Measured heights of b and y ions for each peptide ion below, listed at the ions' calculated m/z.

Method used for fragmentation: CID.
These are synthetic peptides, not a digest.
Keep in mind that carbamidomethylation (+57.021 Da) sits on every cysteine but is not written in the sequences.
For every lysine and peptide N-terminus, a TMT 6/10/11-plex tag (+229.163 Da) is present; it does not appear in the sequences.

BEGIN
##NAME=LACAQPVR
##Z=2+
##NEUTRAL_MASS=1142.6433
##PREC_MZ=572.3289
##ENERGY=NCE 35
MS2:
175.119/16[y1]  274.187/1[y2]  285.672/1[y5++]
343.254/29[b1]  371.240/18[y3]  401.205/1[y7++]
414.291/21[b2]  499.299/8[y4]  574.322/2[b3]
645.359/20[b4]  730.366/20[y6]  773.418/100[b5]
801.404/60[y7]  870.471/5[b6]  969.539/39[b7]
END

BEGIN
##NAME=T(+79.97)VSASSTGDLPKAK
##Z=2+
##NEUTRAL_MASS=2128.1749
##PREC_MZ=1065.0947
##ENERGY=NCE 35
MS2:
376.276/5[y1]  411.184/4[b1]  447.313/3[y2]
510.253/1[b2]  668.322/2[b4]  755.354/2[b5]
766.956/2[y11++]  804.571/3[y3]  810.472/5[y12++]
842.386/3[b6]  860.006/16[y13++]  877.461/7[b13++]
901.624/33[y4]  943.434/1[b7]  1000.455/17[b8]
1014.708/100[y5]  1115.482/38[b9]  1129.734/3[y6]
1186.756/8[y7]  1228.566/12[b10]  1287.804/5[y8]
1374.836/7[y9]  1461.868/9[y10]  1532.905/4[y11]
1619.937/9[y12]  1682.877/2[b12]  1719.005/7[y13]
1753.914/2[b13]
END

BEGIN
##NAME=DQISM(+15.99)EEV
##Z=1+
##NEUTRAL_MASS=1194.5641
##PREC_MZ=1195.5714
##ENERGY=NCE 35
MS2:
345.197/10[b1]  473.256/36[b2]  523.207/1[y4]
586.340/57[b3]  610.239/1[y5]  673.372/34[b4]
820.407/20[b5]  851.382/7[y7]  949.450/48[b6]
1078.492/100[b7]
END

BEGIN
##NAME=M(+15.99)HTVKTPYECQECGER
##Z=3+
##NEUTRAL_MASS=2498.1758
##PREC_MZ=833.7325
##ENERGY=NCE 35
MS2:
361.183/7[y3]  377.206/9[b1]  514.265/7[b2]
521.214/36[y4]  534.198/3[y8++]  536.323/19[b5++]
586.847/40[b6++]  615.312/7[b3]  650.256/22[y5]
664.256/16[y10++]  714.381/12[b4]  716.905/7[b8++]
778.315/19[y6]  781.426/43[b9++]  861.441/7[b10++]
893.409/71[y12++]  925.471/16[b11++]  938.345/34[y7]
942.943/52[y13++]  989.992/47[b12++]  993.467/53[y14++]
1061.996/100[y15++]  1067.388/17[y8]  1070.007/3[b13++]
1071.639/3[b5]  1163.039/34[b15++]  1172.686/67[b6]
1230.451/5[y9]  1327.504/76[y10]  1428.552/22[y11]
END

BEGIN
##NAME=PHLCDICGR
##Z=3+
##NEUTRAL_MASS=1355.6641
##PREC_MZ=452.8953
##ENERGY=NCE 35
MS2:
175.119/3[y1]  232.140/21[y2]  253.131/2[y4++]
289.187/14[b3++]  327.223/1[b1]  369.202/20[b4++]
390.660/19[y6++]  392.171/33[y3]  426.715/65[b5++]
464.282/100[b2]  483.257/7[b6++]  505.255/34[y4]
515.732/1[y8++]  563.273/2[b7++]  577.366/22[b3]
591.784/4[b8++]  620.282/75[y5]  780.313/43[y6]
852.424/3[b5]  893.397/5[y7]  965.508/1[b6]
END

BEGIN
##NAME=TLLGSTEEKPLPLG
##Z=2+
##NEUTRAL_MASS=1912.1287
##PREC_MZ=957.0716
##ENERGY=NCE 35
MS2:
286.176/2[y3]  331.218/4[b1]  444.302/10[b2]
496.313/3[y5]  556.332/2[y8++]  557.386/14[b3]
614.407/6[b4]  701.440/6[b5]  709.419/41[b9++]
735.424/1[y12++]  757.945/17[b10++]  791.966/4[y13++]
802.487/4[b6]  814.487/100[b11++]  853.571/18[y6]
863.014/7[b12++]  919.556/45[b13++]  931.530/12[b7]
982.613/6[y7]  1060.572/18[b8]  1111.656/4[y8]
1212.704/5[y9]  1299.736/5[y10]  1356.757/20[y11]
1417.830/16[b9]  1469.841/8[y12]  1582.925/5[y13]
1627.967/6[b11]
END

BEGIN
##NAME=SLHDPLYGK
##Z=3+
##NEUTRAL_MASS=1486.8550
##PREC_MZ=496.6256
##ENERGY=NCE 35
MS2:
284.176/5[b3++]  298.684/1[y3++]  341.690/55[b4++]
355.226/1[y4++]  376.276/11[y1]  390.216/22[b5++]
403.752/92[y5++]  430.286/5[b2]  433.297/100[y2]
446.758/67[b6++]  461.266/13[y6++]  528.290/50[b7++]
529.795/14[y7++]  556.801/7[b8++]  567.345/13[b3]
586.337/2[y8++]  596.361/89[y3]  682.372/59[b4]
709.445/4[y4]  779.425/1[b5]  806.497/8[y5]
END

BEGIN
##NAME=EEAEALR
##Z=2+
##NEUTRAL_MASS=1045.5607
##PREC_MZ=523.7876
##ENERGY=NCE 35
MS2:
175.119/26[y1]  288.203/3[y2]  359.240/82[y3]
488.283/35[y4]  559.320/43[y5]  688.362/100[y6]
759.372/67[b5]  872.456/44[b6]
END